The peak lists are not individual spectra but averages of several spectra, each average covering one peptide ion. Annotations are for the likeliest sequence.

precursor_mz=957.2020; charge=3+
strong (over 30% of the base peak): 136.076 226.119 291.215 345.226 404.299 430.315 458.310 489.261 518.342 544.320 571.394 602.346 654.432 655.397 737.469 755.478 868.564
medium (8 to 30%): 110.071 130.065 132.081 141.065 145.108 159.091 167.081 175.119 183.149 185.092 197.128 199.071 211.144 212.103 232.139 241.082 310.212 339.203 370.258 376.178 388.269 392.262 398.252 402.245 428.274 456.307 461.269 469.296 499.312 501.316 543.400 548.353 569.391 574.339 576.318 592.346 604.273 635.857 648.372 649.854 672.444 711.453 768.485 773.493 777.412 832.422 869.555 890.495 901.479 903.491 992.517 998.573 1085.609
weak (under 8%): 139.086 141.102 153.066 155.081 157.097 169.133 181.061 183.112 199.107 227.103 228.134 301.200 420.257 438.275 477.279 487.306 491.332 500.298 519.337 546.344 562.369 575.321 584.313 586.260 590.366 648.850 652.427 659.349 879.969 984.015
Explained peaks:
immonium H: 110.071
tag ion: 145.108
immonium W: 159.091
internal-IP-CO: 183.149
internal-IP: 211.144
internal-PQ: 226.119
internal-NL: 228.134
b1: 232.139
y1: 291.215
internal-IPQ: 339.203
b2: 345.226
y2: 404.299
a3: 430.315
b3: 458.310
y3-NH3: 501.316
y3: 518.342
y3+i: 519.337
a4: 543.400
b4: 571.394
internal-PQIGST: 584.313
b5-H2O: 654.432
y4: 655.397
b5: 672.444
b6-H2O: 755.478
y5: 768.485
b6: 773.493
b7-H2O: 868.564
b7-H2O+i: 869.555
y14(2+): 879.969
y16(2+): 992.517
y7: 998.573
y8: 1085.609
Possible peptides:
  (itraq4)-SLLLTTIPQIGSTEWSETLHNLK(itraq4) | near certain
Share of listed intensity explained: 53%
Residues the ladder does not order: P8-Q9, I10-W15, E17-T18

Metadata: The sample originates from Plasmodium falciparum. The data were collected using HCD fragmentation.